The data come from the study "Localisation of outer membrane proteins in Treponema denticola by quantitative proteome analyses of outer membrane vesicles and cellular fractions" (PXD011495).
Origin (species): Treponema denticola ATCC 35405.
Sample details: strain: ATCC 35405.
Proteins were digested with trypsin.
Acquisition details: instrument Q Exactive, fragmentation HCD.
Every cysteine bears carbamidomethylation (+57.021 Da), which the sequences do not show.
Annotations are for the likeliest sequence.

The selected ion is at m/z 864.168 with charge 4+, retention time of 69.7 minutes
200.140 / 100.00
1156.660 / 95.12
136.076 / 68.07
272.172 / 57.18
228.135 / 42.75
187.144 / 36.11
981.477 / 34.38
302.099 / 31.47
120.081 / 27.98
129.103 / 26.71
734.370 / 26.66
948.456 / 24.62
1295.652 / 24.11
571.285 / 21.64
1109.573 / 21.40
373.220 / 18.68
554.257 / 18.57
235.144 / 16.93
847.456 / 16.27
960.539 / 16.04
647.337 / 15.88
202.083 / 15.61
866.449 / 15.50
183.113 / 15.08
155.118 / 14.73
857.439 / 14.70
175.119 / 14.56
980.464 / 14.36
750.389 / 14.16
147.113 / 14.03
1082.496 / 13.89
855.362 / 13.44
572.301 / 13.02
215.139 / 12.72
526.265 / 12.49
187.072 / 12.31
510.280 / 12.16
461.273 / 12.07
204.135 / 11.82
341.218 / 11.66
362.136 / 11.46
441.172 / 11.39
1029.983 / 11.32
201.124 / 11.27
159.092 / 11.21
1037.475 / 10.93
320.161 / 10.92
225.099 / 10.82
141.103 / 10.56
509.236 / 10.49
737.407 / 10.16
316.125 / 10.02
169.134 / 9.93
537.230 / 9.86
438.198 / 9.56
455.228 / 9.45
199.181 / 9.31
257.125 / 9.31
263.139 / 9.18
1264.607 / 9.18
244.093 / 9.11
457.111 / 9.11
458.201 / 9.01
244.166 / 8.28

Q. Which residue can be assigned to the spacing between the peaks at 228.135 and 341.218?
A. The gap amounts to 113.083; the matching residue is leucine or isoleucine (L/I) at residue mass 113.084.

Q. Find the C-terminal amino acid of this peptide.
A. Arginine (R)

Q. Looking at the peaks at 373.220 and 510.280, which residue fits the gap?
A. Gap 137.060: histidine (H), residue mass 137.059.

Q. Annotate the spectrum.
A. 200.140: a2, 136.076: Y immonium, 272.172: y2, 228.135: b2, 187.144: int. TL-CO, 981.477: y8, 948.456: y15²⁺, 1295.652: y10, 1109.573: y9, 373.220: y3, 866.449: y7, 183.113: int. IS-H2O, 175.119: y1, 1082.496: b9, 215.139: int. TL, 510.280: y4, 341.218: b3, 1029.983: y16²⁺, 201.124: int. IS, 159.092: W immonium, 225.099: int. SH, 737.407: y6, 1264.607: b11-H2O, 244.093: int. NE

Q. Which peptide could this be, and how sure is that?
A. NIIISHECDVTLYNEDEIWKDENLHTPR
P(correct): 0.99
Further peaks fit a co-eluting peptide: AANSNLPVLLSGETGVGK/2 at m/z 863.97, with 147.113: y1, 204.135: y2, 257.125: b3, 458.201: b5, 461.273: y5, 571.285: b6, 647.337: y7, 734.370: y8, 847.456: y9, 960.539: y10, 1156.660: y12